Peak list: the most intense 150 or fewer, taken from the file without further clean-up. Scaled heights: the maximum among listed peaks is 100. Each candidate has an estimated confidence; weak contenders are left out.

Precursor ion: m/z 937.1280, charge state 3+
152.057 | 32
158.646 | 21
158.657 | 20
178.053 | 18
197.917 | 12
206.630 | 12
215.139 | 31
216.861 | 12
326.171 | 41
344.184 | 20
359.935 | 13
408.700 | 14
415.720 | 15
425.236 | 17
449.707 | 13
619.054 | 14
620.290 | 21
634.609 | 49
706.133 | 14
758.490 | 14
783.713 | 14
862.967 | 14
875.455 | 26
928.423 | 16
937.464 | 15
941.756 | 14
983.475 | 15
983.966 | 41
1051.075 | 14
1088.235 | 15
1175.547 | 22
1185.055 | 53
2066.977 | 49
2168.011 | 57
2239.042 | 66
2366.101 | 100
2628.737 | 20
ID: ELTVQATTGTNSESDLSSIQDEIKSR [tentative, 60%]; alternatively other [tentative, 40%]
Precursor neutral mass: 2808.362 Da
Marked peaks:
2239.042 → y21
2168.011 → y20
2066.977 → y19
326.171 → b3-H2O
215.139 → a2
875.455 → y7
1175.547 → y22-NH3²⁺
344.184 → b3
425.236 → b4-H2O
983.475 → y18²⁺

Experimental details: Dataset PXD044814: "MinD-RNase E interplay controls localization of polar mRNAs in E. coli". Organism: Escherichia coli. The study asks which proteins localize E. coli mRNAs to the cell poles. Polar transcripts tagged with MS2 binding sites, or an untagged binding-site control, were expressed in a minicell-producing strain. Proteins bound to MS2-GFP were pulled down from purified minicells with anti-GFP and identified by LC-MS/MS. Conditions of this sample: strain: chi1488 (minicell-producing); material: minicells (cell poles); extract: anti-GFP pull-down of MS2-GFP-bound RNA, on-bead tryptic digest. Proteins were cut into peptides with trypsin. These spectra were measured on Q Exactive Plus. These are deconvoluted peaks, so an ion of higher charge, the precursor included, can appear at its 1+ m/z.